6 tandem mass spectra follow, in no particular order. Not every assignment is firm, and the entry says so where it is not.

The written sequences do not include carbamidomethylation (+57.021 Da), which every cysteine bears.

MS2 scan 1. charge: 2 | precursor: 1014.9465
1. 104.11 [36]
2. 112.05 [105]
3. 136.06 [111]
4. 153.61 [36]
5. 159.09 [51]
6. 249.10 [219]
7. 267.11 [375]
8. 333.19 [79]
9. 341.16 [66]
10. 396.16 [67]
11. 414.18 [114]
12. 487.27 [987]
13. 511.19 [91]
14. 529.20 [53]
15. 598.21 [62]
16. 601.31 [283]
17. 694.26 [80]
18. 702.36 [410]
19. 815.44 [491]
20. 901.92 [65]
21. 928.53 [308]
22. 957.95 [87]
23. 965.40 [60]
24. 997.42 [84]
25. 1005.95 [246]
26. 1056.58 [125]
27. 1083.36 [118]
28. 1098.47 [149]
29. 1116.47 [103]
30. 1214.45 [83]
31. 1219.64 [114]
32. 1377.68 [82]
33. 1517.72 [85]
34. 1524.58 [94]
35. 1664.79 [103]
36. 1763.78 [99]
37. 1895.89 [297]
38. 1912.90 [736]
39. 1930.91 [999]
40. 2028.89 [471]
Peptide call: EHFDS[Phospho]NYQILTNPGWK
Estimated probability: 0.99
Formula: C89H126N23O30P | Explained intensity: 60% | Bond coverage: 11 of 15
Peak labels: 333.19 y2+, 487.27 y4+, 601.31 y5+, 702.36 y6+, 815.44 y7+, 928.53 y8+, 1056.58 y9+, 1219.64 y10+, 267.11 b2+, 414.18 b3+, 529.20 b4+, 1214.45 b9+, 1664.79 y14-H3PO4+, 249.10 b2-H2O+, 396.16 b3-H2O+, 511.19 b4-H2O+, 1083.36 b8-H2O+, 1116.47 b9-H3PO4+, 1005.95 prec-H2O++, 2028.89 prec+, 341.16 int PGW, 159.09 W immonium

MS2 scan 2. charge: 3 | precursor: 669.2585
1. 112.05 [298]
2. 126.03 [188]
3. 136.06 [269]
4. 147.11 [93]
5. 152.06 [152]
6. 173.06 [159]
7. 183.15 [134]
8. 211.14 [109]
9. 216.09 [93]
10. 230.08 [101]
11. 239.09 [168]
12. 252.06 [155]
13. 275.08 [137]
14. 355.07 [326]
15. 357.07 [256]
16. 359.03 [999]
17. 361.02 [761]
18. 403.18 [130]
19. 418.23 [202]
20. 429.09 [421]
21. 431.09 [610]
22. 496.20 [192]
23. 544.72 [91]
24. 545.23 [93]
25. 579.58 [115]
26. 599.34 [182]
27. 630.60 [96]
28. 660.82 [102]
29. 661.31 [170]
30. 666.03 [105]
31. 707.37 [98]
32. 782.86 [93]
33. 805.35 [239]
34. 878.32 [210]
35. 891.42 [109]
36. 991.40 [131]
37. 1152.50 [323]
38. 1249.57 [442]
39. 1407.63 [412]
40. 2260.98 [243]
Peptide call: DGGDSS[Phospho]SASGSQGFHMPSSK
Estimated probability: 0.35
Next best: DGGDS[Phospho]SSASGSQGFHMPSSK [0.35]; DGGDSSS[Phospho]ASGSQGFHMPSSK [0.10]; another sequence or form [0.20]
The fragments leave the site open.
Peak labels (best match): 147.11 y1+, 418.23 y4+, 1249.57 y12+, 1407.63 y14+, 173.06 b2+, 230.08 b3+

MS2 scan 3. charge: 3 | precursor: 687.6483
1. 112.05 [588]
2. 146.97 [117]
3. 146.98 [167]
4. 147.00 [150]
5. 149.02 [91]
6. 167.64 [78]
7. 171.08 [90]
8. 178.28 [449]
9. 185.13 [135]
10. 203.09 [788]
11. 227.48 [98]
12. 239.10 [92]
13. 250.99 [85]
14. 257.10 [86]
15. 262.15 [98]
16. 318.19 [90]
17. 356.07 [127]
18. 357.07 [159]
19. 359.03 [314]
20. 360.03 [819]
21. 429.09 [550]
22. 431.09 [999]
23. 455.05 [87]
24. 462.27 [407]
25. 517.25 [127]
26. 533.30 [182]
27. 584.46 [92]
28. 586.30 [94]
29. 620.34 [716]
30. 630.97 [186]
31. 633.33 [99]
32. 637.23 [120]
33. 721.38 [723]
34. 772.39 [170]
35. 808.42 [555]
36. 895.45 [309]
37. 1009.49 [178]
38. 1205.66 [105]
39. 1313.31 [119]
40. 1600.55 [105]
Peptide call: LAGM[Oxidation]QLGS[Phospho]PTNSSTSASLSR
Estimated probability: 0.90
Next best: LAGM[Oxidation]QLGSPT[Phospho]NSSTSASLSR [0.10]
The fragments leave the site open.
Formula: C79H138N25O35PS | Explained intensity: 33% | Bond coverage: 10 of 19
Peak labels (best match): 262.15 y2+, 462.27 y4+, 533.30 y5+, 620.34 y6+, 721.38 y7+, 808.42 y8+, 895.45 y9+, 1009.49 y10+, 185.13 b2+, 517.25 b5+

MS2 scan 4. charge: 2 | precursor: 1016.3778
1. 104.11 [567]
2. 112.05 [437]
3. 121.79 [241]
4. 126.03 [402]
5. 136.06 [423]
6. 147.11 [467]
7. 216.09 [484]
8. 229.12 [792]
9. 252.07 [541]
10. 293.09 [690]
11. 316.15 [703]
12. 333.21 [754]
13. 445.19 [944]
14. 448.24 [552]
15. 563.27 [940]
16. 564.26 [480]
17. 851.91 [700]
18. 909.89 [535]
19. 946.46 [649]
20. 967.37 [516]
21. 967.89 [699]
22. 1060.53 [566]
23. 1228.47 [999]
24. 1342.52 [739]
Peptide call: IDSEFNS[Phospho]DSS[Phospho]NLDDSVK
Estimated probability: 0.50
Next best: IDSEFNS[Phospho]DS[Phospho]SNLDDSVK [0.30]; IDSEFNSDS[Phospho]S[Phospho]NLDDSVK [0.15]
The fragments leave the site open.
Peak labels (best match): 147.11 y1+, 333.21 y3+, 448.24 y4+, 563.27 y5+, 229.12 b2+, 316.15 b3+, 445.19 b4+, 946.46 y9-H3PO4+, 1228.47 y11-H3PO4+, 1342.52 y12-H3PO4+, 967.37 prec-H3PO4++

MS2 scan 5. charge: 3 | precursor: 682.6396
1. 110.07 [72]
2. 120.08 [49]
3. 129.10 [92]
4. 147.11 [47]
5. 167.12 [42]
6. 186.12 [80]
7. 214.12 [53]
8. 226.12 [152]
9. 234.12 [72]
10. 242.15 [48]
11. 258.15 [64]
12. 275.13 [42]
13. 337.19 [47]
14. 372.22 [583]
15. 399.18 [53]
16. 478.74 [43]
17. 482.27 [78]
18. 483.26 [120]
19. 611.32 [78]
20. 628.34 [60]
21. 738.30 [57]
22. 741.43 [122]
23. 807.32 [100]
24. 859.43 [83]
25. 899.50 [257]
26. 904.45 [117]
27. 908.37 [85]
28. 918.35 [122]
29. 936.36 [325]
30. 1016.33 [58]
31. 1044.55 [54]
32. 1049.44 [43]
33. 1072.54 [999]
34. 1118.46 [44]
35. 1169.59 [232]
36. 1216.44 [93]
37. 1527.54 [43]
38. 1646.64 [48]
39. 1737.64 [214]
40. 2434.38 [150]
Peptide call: NFHHSDS[Phospho]ELSALQQPQK
Estimated probability: 0.85
Next best: NFHHS[Phospho]DSELSALQQPQK [0.10]
The fragments leave the site open.
Formula: C84H129N26O32P | Explained intensity: 52% | Bond coverage: 7 of 16
Peak labels (best match): 147.11 y1+, 372.22 y3+, 628.34 y5+, 741.43 y6+, 899.50 y8+, 399.18 b3+, 738.30 b6+, 129.10 y1-H2O+, 258.15 y2-NH3+, 482.27 y4-H2O+, 483.26 y4-NH3+, 611.32 y5-NH3+, 807.32 b7-H3PO4+, 936.36 b8-H3PO4+, 1016.33 b8-H2O+, 1049.44 b9-H3PO4+, 1216.44 b10-H2O+, 234.12 a2+, 226.12 int QP, 242.15 int LQ, 275.13 int HH, 110.07 H immonium, 120.08 F immonium

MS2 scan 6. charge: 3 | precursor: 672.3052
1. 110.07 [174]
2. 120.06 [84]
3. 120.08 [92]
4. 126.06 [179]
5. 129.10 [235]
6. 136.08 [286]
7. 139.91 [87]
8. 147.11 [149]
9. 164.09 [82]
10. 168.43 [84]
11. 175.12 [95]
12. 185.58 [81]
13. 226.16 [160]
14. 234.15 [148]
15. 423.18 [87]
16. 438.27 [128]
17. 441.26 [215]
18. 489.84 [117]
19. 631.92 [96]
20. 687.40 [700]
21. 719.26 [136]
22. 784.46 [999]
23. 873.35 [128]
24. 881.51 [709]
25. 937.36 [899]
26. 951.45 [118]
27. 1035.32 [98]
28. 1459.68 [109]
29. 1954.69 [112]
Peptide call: S[Phospho]M[Oxidation]SYHDFAVPPPKVESK
Estimated probability: 0.70
Next best: SM[Oxidation]S[Phospho]YHDFAVPPPKVESK [0.20]
The fragments leave the site open.
Peak labels (best match): 147.11 y1+, 234.15 y2+, 687.40 y6+, 784.46 y7+, 881.51 y8+, 441.26 y8++, 129.10 y1-H2O+, 937.36 b8-H3PO4+, 226.16 int PK, 110.07 H immonium, 120.08 F immonium, 136.08 Y immonium

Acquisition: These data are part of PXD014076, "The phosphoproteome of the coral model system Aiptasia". The sample material stems from Exaiptasia diaphana. Enzyme: trypsin. Peaks come from MaxQuant's processed lists, in which most multiply charged fragments are given as 1+.